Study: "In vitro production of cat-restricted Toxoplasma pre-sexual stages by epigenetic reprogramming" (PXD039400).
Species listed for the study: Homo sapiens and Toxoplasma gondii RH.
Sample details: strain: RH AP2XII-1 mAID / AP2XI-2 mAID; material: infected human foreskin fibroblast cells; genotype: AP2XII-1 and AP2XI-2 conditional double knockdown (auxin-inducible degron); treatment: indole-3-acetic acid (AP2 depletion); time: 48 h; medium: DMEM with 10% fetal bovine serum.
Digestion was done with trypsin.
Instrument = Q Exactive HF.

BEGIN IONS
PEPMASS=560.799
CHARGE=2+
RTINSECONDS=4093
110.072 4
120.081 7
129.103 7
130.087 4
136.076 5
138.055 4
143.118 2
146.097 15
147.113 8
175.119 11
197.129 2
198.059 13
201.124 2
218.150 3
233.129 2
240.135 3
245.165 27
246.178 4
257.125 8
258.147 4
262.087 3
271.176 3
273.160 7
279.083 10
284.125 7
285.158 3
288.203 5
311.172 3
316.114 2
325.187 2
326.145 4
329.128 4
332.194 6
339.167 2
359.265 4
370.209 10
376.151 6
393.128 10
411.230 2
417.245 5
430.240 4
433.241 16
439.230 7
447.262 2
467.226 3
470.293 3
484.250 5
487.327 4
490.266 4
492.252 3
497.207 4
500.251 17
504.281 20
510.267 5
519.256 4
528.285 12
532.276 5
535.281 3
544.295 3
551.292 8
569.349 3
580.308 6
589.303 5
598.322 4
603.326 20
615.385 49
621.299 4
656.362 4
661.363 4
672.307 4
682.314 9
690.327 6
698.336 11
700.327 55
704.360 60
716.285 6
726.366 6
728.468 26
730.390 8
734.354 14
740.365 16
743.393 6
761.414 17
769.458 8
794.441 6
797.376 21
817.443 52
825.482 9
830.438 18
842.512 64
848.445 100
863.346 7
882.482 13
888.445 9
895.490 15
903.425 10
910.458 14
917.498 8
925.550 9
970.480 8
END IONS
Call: M(ox)MNLGAQLVK (possible); or MM(ox)NLGAQLVK (possible)
These differ only in where the modification sits.
From protein: Heat shock protein 60 (BN1205_004250, B9PPQ1)
Fragment ions for the first candidate: {"y8": 842.51, "y6": 615.39, "y7": 728.47, "b7-CH4SO": 698.34, "b3": 393.13, "b2": 279.08, "y8-NH3": 825.48, "y1": 147.11, "y1-H2O": 129.10, "y3": 359.27, "b3-CH4SO": 329.13, "y2": 246.18, "y4": 487.33, "y1-NH3": 130.09, "y4-NH3": 470.29}